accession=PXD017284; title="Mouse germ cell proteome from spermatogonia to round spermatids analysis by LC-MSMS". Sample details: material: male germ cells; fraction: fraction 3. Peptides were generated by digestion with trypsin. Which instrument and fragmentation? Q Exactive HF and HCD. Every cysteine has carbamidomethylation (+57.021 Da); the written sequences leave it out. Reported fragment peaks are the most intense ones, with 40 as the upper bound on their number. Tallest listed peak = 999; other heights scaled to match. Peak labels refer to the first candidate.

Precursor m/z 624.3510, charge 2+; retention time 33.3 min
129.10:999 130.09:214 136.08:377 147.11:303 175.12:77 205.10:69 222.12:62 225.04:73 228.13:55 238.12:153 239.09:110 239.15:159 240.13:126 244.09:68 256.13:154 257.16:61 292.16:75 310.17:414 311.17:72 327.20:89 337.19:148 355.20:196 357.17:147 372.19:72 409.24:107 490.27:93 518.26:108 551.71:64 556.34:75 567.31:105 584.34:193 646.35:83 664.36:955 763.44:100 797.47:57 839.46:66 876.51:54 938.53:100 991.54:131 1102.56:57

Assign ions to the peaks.
y1 147.11 | y2 310.17 | y3 409.24 | y5 567.31 | y6 664.36 | y7 763.44 | y8 876.51 | y9 991.54 | b2 257.16 | b3 372.19 | b5 584.34 | b8 839.46 | b9 938.53 | y1-H2O 129.10 | y1-NH3 130.09 | y2-H2O 292.16 | y6-H2O 646.35 | b2-H2O 239.15 | b2-NH3 240.13 | a5 556.34 | int PGT-H2O 238.12 | int QD 244.09 | int PGT 256.13 | int VPGT 355.20 | int QDL 357.17 | int PGTVY 518.26 | imm. Y 136.08

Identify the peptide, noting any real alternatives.
KQDLVPGTVYK
Match probability: 0.99

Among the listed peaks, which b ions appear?
b2, b3, b5, b8 and b9.

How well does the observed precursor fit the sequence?
Against the calculated m/z of 624.3533, the error is -3.8 ppm.